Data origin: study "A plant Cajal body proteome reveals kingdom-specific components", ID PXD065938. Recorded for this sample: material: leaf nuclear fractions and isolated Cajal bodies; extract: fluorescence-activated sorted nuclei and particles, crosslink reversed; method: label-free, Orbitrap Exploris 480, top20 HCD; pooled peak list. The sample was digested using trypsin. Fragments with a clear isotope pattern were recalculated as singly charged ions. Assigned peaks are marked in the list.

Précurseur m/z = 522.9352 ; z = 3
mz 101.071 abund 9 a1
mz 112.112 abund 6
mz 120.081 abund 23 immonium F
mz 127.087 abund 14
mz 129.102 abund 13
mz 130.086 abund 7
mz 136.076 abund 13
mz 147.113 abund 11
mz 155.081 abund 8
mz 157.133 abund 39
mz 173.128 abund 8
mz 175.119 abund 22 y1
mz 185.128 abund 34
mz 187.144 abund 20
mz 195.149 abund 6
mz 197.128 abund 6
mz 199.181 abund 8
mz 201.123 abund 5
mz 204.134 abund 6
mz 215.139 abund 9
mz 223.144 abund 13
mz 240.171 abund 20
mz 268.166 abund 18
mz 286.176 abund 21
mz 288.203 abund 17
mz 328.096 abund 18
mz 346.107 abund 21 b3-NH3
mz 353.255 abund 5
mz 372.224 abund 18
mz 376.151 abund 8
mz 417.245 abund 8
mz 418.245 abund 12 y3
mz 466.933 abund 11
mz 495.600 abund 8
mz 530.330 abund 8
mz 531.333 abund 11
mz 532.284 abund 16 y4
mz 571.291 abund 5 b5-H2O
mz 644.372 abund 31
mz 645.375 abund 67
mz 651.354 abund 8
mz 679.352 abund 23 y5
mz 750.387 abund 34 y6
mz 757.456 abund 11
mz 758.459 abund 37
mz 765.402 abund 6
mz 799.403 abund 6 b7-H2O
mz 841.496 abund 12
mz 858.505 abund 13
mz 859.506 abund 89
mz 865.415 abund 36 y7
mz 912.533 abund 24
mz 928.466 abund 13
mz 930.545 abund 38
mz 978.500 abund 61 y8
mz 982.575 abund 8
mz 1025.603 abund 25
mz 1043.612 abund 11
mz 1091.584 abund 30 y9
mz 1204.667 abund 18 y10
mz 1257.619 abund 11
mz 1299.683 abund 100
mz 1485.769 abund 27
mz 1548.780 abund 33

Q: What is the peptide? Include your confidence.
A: QSM[Oxidation]LLLDAFNKDR
Probability correct: 99%

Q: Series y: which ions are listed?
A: y1, y3, y4, y5, y6, y7, y8, y9 and y10.

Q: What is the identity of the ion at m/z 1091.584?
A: For m/z 1091.584, the assignment is y9: the last 9 residues (LLDAFNKDR), charge 1+.

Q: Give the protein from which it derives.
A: RNA-binding protein Luc7-like 2 isoform X1 (LOC104233701, A0A1U7X6Y9, Nicotiana sylvestris), residues 171 to 183 (not unique: other genes encoding it, 1).

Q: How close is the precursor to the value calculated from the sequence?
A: Compared with the calculated m/z (522.9363), the error amounts to -2.2 ppm.